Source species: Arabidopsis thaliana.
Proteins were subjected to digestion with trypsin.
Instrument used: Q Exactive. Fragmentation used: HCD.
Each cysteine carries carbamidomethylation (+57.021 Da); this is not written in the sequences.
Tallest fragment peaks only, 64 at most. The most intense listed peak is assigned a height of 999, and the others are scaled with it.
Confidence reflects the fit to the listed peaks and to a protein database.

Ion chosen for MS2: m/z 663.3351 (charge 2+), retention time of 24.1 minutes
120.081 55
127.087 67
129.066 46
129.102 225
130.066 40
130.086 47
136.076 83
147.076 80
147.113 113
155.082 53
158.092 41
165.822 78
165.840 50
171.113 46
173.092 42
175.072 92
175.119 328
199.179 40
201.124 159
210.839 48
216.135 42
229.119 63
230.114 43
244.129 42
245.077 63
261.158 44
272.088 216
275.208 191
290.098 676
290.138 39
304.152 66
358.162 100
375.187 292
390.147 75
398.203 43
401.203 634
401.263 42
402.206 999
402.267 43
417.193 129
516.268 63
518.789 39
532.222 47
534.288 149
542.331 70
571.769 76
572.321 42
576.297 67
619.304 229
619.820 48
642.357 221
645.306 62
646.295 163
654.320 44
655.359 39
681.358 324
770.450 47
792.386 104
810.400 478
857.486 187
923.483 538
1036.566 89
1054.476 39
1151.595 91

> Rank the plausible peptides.
  SSDIIEFGSDKK (firm)

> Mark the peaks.
F immonium (120.081) | y1-H2O (129.102) | y1-NH3 (130.086) | a2 (147.076) | y1 (147.113) | b2 (175.072) | internal DI-CO (201.124) | internal DK-CO (216.135) | internal DI (229.119) | internal DK (244.129) | b3-H2O (272.088) | y2 (275.208) | b3 (290.098) | b5 (516.268) | y9^2 (518.789) | y5 (534.288) | y10^2 (576.297) | y11^2 (619.820) | b6 (645.306) | precursor-H2O^2 (654.320) | y6 (681.358) | b7 (792.386) | y7 (810.400) | y8 (923.483) | y9 (1036.566) | y10 (1151.595)

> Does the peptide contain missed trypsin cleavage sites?
The peptide has 1, after K11.

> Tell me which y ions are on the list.
y1, y2, y5, y6, y7, y8, y9, y10 and y11.

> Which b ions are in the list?
b2, b3, b5, b6 and b7.

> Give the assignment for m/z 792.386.
m/z 792.386 is due to b7, that is, the first 7 residues (SSDIIEF), charge 1+.